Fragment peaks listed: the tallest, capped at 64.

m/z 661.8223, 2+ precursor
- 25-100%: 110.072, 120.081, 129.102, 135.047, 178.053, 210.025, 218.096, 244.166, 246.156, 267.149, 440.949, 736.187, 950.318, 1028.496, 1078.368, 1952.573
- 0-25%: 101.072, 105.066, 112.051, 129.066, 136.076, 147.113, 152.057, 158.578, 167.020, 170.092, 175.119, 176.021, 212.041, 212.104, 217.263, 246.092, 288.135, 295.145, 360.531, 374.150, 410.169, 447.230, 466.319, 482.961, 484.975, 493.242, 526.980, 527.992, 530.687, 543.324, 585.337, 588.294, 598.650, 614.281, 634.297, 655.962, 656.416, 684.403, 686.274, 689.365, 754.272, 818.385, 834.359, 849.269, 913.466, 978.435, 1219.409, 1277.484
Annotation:
101.072  imm(Q)
120.081  imm(F)
129.102  y1-H2O+
147.113  y1+
244.166  y2+
267.149  a2+
295.145  b2+
410.169  b3+
585.337  y5+
588.294  y10++
684.403  y6+
913.466  y8+
1028.496  y9+
Sequence: FFDNDVNQVPK
Estimated confidence: confident, 99%
Not ruled out: none
Molecular formula: C60H87N15O19 | Mass error: -0.2 ppm | Matched intensity: 34% | From protein: Glucosamine-6-phosphate deaminase (nagB, P0A760) | Position in protein: 173-183 | Organism: Escherichia coli | Neutral mass: 1321.630 Da | Order taken from the database: N4-D5, N7-V9

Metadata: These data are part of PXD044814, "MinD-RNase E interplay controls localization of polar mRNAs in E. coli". Source species: Escherichia coli. Sample conditions: strain: chi1488 (minicell-producing); material: minicells (cell poles); extract: anti-GFP pull-down of MS2-GFP-bound RNA, on-bead tryptic digest. Digestion protease: trypsin. The peptides were measured on Q Exactive Plus. Fragments with a clear isotope pattern were recalculated as singly charged ions.